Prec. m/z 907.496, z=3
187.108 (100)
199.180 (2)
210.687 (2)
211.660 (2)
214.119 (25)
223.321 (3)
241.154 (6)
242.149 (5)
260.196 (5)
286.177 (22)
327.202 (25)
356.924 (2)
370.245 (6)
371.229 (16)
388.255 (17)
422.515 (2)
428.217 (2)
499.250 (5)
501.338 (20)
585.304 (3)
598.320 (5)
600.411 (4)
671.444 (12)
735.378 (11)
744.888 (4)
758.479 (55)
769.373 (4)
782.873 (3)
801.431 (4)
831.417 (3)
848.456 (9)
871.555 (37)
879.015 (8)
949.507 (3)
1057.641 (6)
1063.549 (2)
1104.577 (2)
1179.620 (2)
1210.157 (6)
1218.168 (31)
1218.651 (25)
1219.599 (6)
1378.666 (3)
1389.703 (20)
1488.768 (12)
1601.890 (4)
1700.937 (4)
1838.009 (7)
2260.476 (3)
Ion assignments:
260.196	y2
388.255	y3
501.338	y4
600.411	y5
671.444	y6
758.479	y7
871.555	y8
1057.641	y9
1700.937	y16
1838.009	y17
1218.168	y23^2
187.108	b2
286.177	b3
370.245	y3-H2O
371.229	y3-NH3
735.378	y14-NH3^2
242.149	internal IQ
428.217	internal PTTQ
499.250	internal PTTQA
598.320	internal PTTQAV
Putative IDs: {"SVVPTTQAVHLTNGGSNWLSAVIQIK": 0.90}
Modifications: none | Monoisotopic mass: 2719.4657 Da | Backbone bonds with an ion: 12 of 25 | Protein: Anhydromevalonate phosphate decarboxylase (NVIE_013060, A0A060HPR1) | Residues: 326-351 | Neutral mass: 2719.466 Da | Order not fixed by the main ion series: S1-V2, P4-V9, L11-N17, I25-K26

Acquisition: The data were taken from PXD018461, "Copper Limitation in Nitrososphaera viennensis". Species sampled: Nitrososphaera viennensis EN76. Experimental condition: strain: EN76; material: cells; treatment: copper limitation (TETA chelator); time: 13 days; extract: TRIzol protein extract. For digestion, trypsin was used. The instrument used was Q Exactive Plus. Multiply charged fragments may be listed at their singly charged m/z, since the data were charge-deconvoluted.